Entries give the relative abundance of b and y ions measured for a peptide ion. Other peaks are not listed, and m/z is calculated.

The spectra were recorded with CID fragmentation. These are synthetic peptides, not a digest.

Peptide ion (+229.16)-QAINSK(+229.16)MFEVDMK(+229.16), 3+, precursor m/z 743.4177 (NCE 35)
```text
#1 358.229|16% b1
#2 376.276|12% y1
#3 429.266|10% b2
#4 507.316|90% y2
#5 542.350|12% b3
#6 550.845|22% b6^2
#7 616.365|32% b7^2
#8 622.343|19% y3
#9 656.393|8% b4
#10 689.899|39% b8^2
#11 721.412|95% y4
#12 754.421|46% b9^2
#13 786.930|11% y9^2
#14 803.955|25% b10^2
#15 843.952|20% y10^2
#16 850.454|12% y5
#17 861.468|100% b11^2
#18 900.494|18% y11^2
#19 926.989|14% b12^2
#20 936.012|51% y12^2
#21 997.523|14% y6
#22 1128.563|9% y7
#23 1507.834|1% b9
#24 1721.930|1% b11
```

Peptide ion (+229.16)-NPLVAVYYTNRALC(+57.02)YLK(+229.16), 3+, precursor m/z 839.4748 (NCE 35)
```text
#1 344.213|21% b1
#2 376.276|25% y1
#3 441.266|5% b2
#4 463.273|2% y5^2
#5 489.360|11% y2
#6 498.791|1% y6^2
#7 554.350|10% b3
#8 576.842|3% y7^2
#9 633.863|4% y8^2
#10 652.423|11% y3
#11 653.418|15% b4
#12 684.387|5% y9^2
#13 724.456|14% b5
#14 760.925|15% b11^2
#15 765.919|7% y10^2
#16 796.443|11% b12^2
#17 812.454|80% y4
#18 823.524|14% b6
#19 847.450|4% y11^2
#20 852.985|3% b13^2
#21 896.984|5% y12^2
#22 925.538|8% y5
#23 932.503|28% y13^2
#24 982.037|9% y14^2
#25 986.587|9% b7
#26 996.575|20% y6
#27 1014.532|5% b15^2
#28 1038.579|9% y15^2
#29 1071.074|8% b16^2
#30 1087.106|100% y16^2
#31 1149.651|4% b8
#32 1152.676|3% y7
#33 1250.698|3% b9
#34 1364.741|1% b10
#35 1367.767|2% y9
#36 1520.842|7% b11
#37 1530.830|1% y10
#38 1792.962|2% y12
#39 1863.999|1% y13
```

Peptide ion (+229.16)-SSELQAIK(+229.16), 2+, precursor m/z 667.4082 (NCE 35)
```text
#1 317.202|15% b1
#2 376.276|100% y1
#3 404.234|13% b2
#4 489.360|50% y2
#5 533.277|68% b3
#6 560.397|49% y3
#7 646.361|53% b4
#8 688.456|31% y4
#9 774.419|57% b5
#10 801.540|47% y5
#11 845.457|60% b6
#12 930.582|17% y6
#13 958.541|62% b7
#14 1017.614|25% y7
```